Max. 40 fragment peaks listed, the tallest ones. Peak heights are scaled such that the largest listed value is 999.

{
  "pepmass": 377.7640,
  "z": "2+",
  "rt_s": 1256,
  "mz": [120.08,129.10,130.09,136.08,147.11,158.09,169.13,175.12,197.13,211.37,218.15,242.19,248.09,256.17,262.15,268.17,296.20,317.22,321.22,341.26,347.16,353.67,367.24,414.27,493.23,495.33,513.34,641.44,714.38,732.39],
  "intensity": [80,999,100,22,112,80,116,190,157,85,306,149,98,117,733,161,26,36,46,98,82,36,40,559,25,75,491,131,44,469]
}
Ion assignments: 129.10 (y1-H2O) | 414.27 (y4) | 513.34 (y5) | 218.15 (y2) | 268.17 (PVA internal) | 242.19 (b2) | 641.44 (y6) | 147.11 (y1) | 130.09 (y1-NH3) | 341.26 (b3) | 321.22 (y6²⁺) | 367.24 (VPVA internal) | 317.22 (y3) | 296.20 (b6-NH3²⁺)
Candidate sequences: {"LKVPVAK": "99%"}
Elemental formula: C36H67N9O8 | Theoretical neutral mass: 753.5113 Da | Share of listed intensity explained: 57% | From protein: Hypothetical transcriptional regulator (BruAb1_1750, Q57BB6) | Residues: 61-67 | Taxon: Brucella abortus | Precursor neutral mass: 753.513 Da

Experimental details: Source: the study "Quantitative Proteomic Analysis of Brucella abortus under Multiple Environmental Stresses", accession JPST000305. Sample organism: Brucella abortus. Proteolysis: trypsin. Note that the instrument was Q Exactive.